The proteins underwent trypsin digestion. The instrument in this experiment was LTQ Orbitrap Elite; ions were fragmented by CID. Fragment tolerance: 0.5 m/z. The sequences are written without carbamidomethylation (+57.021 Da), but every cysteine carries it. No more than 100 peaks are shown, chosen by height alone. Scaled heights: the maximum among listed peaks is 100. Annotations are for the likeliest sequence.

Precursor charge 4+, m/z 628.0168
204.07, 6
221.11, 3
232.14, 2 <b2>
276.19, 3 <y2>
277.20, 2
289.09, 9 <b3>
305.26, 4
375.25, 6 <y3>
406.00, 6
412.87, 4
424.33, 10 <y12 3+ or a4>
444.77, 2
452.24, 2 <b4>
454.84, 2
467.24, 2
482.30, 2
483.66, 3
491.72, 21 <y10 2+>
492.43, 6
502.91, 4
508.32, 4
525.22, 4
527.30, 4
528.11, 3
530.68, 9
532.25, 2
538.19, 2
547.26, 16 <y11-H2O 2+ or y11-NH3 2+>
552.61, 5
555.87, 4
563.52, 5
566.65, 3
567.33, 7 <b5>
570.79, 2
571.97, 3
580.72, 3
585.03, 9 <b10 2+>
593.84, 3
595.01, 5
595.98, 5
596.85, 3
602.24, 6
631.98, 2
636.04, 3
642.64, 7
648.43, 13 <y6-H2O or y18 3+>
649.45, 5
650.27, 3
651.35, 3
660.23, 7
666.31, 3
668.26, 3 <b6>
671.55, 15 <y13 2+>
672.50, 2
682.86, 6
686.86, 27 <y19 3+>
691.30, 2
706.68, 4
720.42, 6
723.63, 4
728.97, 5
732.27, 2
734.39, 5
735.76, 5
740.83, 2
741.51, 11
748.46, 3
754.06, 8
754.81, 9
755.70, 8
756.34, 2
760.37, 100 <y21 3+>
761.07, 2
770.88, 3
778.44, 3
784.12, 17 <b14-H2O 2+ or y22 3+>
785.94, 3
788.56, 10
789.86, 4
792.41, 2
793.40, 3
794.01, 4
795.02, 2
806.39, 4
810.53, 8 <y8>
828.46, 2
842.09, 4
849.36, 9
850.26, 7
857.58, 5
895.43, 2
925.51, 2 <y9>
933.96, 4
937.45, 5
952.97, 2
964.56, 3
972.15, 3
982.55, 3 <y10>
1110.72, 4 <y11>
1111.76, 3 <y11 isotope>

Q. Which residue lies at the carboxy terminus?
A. Arginine (R)

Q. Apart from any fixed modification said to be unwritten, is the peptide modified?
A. No modifications to list.

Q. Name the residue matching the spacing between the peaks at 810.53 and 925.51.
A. The gap amounts to 114.98; the matching residue is aspartate (D) at residue mass 115.03.

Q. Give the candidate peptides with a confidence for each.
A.
  CAGYDTKQEDACQGDSGGPHVTR: 99%

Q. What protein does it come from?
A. Coagulation factor X (F10, P00742), residues 404 to 426.

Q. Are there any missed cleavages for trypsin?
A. The number of missed sites is 1: after K7.